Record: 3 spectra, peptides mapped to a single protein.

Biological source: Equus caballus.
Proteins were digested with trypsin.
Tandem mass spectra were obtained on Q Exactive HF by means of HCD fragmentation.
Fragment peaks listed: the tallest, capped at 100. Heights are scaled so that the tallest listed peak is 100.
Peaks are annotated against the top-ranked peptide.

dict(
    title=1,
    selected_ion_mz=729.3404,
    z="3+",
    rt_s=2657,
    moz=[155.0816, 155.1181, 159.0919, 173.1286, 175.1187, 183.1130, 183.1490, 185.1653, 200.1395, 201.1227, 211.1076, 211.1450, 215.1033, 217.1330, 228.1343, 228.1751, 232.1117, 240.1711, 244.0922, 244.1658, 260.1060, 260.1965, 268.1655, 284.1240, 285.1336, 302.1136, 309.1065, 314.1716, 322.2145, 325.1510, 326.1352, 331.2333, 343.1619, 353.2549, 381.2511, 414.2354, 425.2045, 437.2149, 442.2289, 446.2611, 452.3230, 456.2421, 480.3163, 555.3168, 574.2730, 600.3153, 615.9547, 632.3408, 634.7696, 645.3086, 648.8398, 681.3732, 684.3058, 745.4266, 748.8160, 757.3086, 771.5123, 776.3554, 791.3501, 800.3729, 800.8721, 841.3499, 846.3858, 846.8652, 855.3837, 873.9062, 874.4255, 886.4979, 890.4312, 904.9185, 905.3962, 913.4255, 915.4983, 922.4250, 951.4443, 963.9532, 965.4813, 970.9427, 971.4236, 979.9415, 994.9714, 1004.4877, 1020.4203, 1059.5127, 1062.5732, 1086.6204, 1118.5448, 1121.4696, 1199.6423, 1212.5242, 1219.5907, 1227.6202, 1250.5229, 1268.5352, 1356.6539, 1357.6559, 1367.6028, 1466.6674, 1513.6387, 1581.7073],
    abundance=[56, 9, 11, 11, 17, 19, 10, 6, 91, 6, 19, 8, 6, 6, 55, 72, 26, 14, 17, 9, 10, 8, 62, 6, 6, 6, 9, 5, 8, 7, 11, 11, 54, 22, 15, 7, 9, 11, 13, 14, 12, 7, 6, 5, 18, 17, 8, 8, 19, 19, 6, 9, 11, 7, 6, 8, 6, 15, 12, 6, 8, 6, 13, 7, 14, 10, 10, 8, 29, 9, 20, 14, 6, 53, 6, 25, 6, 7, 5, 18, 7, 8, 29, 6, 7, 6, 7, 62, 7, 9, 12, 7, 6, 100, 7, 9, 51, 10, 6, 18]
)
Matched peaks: y2 +LK 260.1965, y3 +A 331.2333, y4 +D 446.2611, y5 +W 632.3408, y6 +L 745.4266, y9 +DEE 1118.5448, y10 +T 1219.5907, y11 +H 1356.6539, y13++ +NE 800.3729, y14++ +F 873.9062, y15++ +P 922.4250, y16++ +D 979.9415, b2 +NL 228.1343, b3 +D 343.1619, y13-H2O 1581.7073, y13-H2O++ 791.3501, y15-H2O++ 913.4255, y16-H2O++ 970.9427, y16-NH3++ 971.4236, b2-NH3 211.1076, b3-H2O 325.1510, b3-NH3 326.1352, b6-NH3 684.3058, a2 200.1395, W immonium 159.0919, y13++ M+1 800.8721, y11 M+1 1357.6559
Putative peptide: NLDPFNEHTDEELWDALK
Probability correct: 0.99

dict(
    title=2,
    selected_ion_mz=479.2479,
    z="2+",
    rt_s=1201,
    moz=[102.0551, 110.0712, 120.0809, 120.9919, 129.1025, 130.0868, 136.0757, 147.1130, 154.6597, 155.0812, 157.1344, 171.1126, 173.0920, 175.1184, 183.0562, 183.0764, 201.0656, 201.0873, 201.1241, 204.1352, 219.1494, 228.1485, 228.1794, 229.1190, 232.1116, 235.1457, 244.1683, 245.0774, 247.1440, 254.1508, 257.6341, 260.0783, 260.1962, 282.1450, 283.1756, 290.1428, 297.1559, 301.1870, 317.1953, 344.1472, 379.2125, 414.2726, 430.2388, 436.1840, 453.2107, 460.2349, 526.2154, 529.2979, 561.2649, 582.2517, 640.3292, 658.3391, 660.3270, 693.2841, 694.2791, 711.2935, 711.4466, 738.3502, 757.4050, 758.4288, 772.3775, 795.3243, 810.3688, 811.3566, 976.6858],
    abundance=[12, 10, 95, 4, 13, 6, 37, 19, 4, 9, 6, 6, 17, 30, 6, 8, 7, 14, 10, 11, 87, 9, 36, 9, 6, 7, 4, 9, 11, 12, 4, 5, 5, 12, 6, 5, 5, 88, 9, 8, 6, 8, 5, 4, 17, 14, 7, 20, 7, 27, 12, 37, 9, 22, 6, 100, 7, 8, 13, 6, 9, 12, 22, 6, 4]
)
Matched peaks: y1 +K 147.1130, y2 +G 204.1352, y3 +P 301.1870, y4 +L 414.2726, y5 +D 529.2979, y6 +E 658.3391, y7 +V 757.4050, y7++ 379.2125, b2 +EA 201.0873, y1-H2O 129.1025, y1-NH3 130.0868, y3-H2O 283.1756, y6-H2O 640.3292, b2-H2O 183.0764, b3-H2O 282.1450, b5-H2O 526.2154, a1 102.0551, a2 173.0920, int(VED) 344.1472
Putative peptide: EAVEDLPGK
Probability correct: 0.99

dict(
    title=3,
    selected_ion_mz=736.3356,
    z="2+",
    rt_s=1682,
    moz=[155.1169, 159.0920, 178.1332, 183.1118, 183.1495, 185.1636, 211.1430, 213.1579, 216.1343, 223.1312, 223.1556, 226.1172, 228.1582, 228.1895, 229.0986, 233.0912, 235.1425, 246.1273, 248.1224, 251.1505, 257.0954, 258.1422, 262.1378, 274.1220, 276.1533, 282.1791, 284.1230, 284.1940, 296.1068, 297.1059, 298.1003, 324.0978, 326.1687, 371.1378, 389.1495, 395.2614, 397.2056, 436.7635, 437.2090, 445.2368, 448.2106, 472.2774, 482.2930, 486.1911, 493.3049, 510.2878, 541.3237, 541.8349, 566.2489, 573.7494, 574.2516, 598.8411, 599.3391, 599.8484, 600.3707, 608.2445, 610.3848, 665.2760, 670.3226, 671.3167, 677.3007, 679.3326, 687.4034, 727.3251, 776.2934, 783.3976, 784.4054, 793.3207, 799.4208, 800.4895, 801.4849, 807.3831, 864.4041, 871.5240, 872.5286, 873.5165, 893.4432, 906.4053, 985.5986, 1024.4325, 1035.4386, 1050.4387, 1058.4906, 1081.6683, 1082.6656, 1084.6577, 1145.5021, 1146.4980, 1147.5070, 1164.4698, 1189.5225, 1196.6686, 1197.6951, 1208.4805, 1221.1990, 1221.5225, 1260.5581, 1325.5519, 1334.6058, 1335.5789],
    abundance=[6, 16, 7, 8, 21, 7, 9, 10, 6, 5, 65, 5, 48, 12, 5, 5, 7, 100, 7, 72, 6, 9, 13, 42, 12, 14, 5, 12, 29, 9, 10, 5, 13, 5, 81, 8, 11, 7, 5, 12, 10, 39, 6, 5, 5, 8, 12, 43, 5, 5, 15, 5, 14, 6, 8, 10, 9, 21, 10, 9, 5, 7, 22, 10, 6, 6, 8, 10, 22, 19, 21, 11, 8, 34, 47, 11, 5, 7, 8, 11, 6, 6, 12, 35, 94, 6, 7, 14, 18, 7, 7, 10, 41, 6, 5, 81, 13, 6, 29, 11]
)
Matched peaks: y2 +DK 262.1378, y3 +W 448.2106, y4 +C[Carbamidomethyl] 608.2445, y5 +G 665.2760, y6 +Q 793.3207, y7 +L 906.4053, y8 +E 1035.4386, y9 +E 1164.4698, y10 +G 1221.5225, y11 +L 1334.6058, b2 +HL 251.1505, b4 +GE 437.2090, b5 +E 566.2489, b6 +L 679.3326, b7 +Q 807.3831, b8 +G 864.4041, b9 +C[Carbamidomethyl] 1024.4325, b11 +WD 1325.5519, y6-NH3 776.2934, y9-H2O 1146.4980, y9-H2O++ 573.7494, a2 223.1556, precursor-H2O++ 727.3251, W immonium 159.0920, y9-H2O M+1 1147.5070
Putative peptide: HLGEELQGC[Carbamidomethyl]WDK
Probability correct: 0.99

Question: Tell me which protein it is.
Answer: Multidrug resistance-associated protein 4 (ABCC4, F6S0U9).

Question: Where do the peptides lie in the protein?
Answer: HLGEELQGCWDK (83-94), NLDPFNEHTDEELWDALK (1163-1180), EAVEDLPGK (1186-1194).

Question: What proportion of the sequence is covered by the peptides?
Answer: 3% (39 of 1354 residues).